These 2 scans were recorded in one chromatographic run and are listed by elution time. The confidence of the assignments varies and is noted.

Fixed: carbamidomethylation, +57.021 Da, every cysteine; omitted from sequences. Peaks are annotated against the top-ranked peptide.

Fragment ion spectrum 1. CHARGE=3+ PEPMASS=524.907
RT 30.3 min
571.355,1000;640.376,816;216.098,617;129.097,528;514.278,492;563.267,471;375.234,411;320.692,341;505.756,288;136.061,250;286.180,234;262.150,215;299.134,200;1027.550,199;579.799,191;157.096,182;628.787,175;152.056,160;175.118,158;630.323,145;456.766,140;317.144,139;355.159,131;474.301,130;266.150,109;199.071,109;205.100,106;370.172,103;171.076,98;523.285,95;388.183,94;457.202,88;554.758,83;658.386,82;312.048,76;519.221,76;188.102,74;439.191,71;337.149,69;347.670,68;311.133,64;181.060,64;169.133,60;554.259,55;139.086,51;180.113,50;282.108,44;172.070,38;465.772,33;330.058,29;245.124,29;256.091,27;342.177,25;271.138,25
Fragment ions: nothing assigned
Shortlist: no confident match
Precursor neutral mass: 1571.699 Da

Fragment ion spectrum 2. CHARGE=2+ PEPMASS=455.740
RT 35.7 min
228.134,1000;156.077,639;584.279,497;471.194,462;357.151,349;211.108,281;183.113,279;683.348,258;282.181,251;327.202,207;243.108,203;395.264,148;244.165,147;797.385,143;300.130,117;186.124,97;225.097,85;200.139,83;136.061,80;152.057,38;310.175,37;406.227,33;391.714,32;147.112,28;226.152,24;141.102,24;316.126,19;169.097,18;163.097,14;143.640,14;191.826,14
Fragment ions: nothing assigned
Shortlist: unknown
Precursor neutral mass: 909.465 Da

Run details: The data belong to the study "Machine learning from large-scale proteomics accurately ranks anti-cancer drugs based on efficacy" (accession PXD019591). The sample was obtained from Homo sapiens. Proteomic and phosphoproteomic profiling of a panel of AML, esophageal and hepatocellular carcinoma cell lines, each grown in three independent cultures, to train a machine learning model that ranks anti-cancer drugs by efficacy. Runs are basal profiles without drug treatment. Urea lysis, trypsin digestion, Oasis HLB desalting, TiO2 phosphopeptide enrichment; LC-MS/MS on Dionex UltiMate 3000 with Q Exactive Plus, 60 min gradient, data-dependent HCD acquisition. Sample conditions: material: cancer cell line. Cleavage enzyme: trypsin. The instrument was Q Exactive Plus.